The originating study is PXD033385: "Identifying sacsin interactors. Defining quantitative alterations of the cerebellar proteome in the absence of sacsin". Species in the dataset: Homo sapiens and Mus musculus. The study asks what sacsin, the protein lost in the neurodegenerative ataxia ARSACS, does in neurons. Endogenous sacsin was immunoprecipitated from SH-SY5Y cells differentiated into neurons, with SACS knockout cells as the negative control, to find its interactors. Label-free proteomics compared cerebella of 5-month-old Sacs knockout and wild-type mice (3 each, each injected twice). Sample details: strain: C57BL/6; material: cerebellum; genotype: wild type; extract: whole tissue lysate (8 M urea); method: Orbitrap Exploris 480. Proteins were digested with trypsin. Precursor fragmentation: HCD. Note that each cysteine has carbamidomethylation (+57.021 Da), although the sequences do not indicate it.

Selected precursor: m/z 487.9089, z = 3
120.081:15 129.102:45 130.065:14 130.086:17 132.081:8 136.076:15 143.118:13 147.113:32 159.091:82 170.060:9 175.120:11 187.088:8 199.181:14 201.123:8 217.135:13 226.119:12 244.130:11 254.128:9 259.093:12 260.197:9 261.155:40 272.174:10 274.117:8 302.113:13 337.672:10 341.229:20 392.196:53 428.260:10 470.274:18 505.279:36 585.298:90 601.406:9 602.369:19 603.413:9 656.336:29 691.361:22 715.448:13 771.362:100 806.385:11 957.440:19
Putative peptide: RAIEDADWIMNK
Estimated confidence: very high, 99%
Modifications: none; Molecular formula: C63H100N18O20S; Theoretical neutral mass: 1460.7082 Da; Error: -2.3 ppm; Bonds covered: 9 of 11; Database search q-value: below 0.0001; Neutral mass: 1460.705 Da; Order not shown by the fragments: R1-I3
Matched peaks:
- b7+, 771.36
- b5+, 585.30
- imm. W, 159.09
- y3+, 392.20
- y1-H2O+, 129.10
- y2+, 261.16
- y4+, 505.28
- y1+, 147.11
- b6+, 656.34
- y5+, 691.36
- b3+, 341.23
- b8+, 957.44
- b4+, 470.27
- y1-NH3+, 130.09
- internal DW, 302.11
- y2-NH3+, 244.13
- y6+, 806.39
- y5-NH3++, 337.67
- internal DW-CO, 274.12